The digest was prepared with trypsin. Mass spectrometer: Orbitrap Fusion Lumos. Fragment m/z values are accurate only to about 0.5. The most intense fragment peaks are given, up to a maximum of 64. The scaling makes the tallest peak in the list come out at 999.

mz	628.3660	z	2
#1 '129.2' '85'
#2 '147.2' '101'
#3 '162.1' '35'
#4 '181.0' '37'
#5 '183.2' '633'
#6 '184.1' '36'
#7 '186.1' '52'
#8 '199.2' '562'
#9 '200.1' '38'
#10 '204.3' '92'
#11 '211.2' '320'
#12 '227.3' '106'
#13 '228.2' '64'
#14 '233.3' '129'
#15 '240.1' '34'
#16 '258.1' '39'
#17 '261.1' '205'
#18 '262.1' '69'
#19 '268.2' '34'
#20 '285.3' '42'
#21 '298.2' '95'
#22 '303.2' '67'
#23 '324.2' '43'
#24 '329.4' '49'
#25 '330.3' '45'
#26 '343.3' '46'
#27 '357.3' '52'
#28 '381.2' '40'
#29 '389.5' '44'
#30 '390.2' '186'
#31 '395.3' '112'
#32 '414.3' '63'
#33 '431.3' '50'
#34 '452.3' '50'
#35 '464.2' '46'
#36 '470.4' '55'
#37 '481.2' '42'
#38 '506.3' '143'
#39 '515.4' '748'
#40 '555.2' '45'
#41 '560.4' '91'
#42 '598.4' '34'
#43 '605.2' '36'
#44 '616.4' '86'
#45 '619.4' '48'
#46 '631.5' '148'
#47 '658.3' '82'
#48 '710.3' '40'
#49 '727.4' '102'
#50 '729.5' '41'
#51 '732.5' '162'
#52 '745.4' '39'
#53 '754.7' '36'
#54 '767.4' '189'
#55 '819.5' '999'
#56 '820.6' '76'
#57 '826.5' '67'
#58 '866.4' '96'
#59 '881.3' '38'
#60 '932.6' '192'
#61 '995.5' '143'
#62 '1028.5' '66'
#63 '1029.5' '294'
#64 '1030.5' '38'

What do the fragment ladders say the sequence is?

For precursor m/z 628.3660 and charge 2+: neutral mass 1254.717 Da.

Reading the y ions from the C-terminus, with water plus a proton (19.018) as the start:
y1 147.2: +128.2 = K/Q
y2 204.3: +57.1 = G
y3 303.2: +98.9 = V
y4 431.3: +128.1 = K/Q
y5 560.4: +129.1 = E
y6 631.5: +71.1 = A
y7 732.5: +101.0 = T
y8 819.5: +87.0 = S
y9 932.6: +113.1 = L/I
From the end of the y ladder to the whole peptide (MH+): 323.1 = a gap, perhaps C(+57.02) + Y, or H + W

b ladder from the N-terminus, baseline proton = 1.007:
b2 227.3: +226.3 = a gap, perhaps E + P, or L/I + L/I
b3 324.2: +96.9 = P

Sequence with mass gaps: [gap 226.3]PLSTAE(K/Q)VG(K/Q). I and L are not distinguished.

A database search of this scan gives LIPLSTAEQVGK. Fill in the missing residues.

- LI: calculated 226.168, observed 226.3
Total: 1254.718 Da calculated, 1254.717 Da from the precursor.

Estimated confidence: 98%
Peak labels:
129.2	y1-H2O
147.2	y1
186.1	y2-H2O
199.2	a2
204.3	y2
227.3	b2
285.3	y3-H2O
303.2	y3
324.2	b3
414.3	y4-NH3
431.3	y4
506.3	b5-H2O or y10-H2O++
515.4	y10++
560.4	y5
631.5	y6
732.5	y7
819.5	y8
820.6	y8 13C
932.6	y9